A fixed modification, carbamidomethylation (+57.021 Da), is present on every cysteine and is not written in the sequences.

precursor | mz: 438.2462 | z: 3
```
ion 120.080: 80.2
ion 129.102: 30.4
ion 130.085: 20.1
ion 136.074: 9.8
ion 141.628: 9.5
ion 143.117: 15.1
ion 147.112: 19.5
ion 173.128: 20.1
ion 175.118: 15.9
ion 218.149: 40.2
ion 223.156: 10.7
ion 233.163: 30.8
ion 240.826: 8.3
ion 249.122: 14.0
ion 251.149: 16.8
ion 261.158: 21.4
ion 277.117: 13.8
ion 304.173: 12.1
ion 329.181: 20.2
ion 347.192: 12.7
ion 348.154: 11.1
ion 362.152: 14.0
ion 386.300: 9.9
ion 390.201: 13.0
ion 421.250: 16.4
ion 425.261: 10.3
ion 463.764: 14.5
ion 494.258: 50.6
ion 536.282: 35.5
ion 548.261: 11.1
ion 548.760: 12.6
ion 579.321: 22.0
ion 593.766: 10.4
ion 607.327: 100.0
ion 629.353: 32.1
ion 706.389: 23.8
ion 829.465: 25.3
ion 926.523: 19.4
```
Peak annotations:
147.112: y1
218.149: y2
347.192: y3
494.258: y4
304.173: y5^2
251.149: b2
421.250: b4
536.282: b5
607.327: b6
706.389: b7
129.102: y1-H2O
130.085: y1-NH3
329.181: y3-H2O
579.321: y11-H2O^2
223.156: a2
233.163: internal LF-CO
249.122: internal FE-CO
261.158: internal LF
277.117: internal FE
348.154: internal FEA
390.201: internal LFE
120.080: immonium F
Ranking:
1. HLGIDAVLFEAK - 99%
Elemental formula: C61H97N15O17
Theoretical neutral mass: 1311.7187 Da
Error: -1.5 ppm
Intensity explained: 72%
Backbone bonds with an ion: 9 of 11
Precursor neutral mass: 1311.717 Da

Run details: The specimen is from Caenorhabditis elegans. Sample details: material: embryos; treatment: heat stress (26 °C); extract: GFP-Trap immunoprecipitation. The digest was prepared with trypsin. MS/MS on Orbitrap Exploris 480, fragmentation by HCD.